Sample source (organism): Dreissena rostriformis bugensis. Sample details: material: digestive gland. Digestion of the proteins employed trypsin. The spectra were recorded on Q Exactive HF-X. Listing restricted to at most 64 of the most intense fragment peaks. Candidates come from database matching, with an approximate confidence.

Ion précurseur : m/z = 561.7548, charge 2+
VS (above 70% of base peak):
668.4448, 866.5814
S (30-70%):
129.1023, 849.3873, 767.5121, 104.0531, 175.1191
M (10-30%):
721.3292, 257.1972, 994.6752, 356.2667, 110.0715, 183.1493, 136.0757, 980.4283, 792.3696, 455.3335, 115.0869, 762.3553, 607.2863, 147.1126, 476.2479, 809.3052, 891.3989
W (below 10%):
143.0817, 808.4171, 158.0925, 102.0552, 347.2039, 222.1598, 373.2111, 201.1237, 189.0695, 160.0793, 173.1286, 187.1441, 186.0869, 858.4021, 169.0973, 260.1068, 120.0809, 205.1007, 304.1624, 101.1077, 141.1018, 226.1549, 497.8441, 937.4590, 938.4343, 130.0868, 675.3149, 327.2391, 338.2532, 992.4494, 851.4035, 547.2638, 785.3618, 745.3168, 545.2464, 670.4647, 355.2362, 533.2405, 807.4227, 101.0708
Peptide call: AAMGANMETAR
Reliability: 99%
PTMs: none
Chemical formula: C43H75N15O16S2
Calculated monoisotopic mass: 1121.4958 Da
Precursor mass error: -0.6 ppm
Measured neutral mass: 1121.495 Da
Residues the ladder does not order: T9-A10
Identified fragments: imm. E = 102.0552 | imm. M = 104.0531 | a2 = 115.0869 | b2 = 143.0817 | y1-17 = 158.0925 | y1 = 175.1191 | AMG internal = 260.1068 | y3 = 347.2039 | y4 = 476.2479 | y5 = 607.2863 | y6 = 721.3292 | y7 = 792.3696 | y8 = 849.3873 | y9 = 980.4283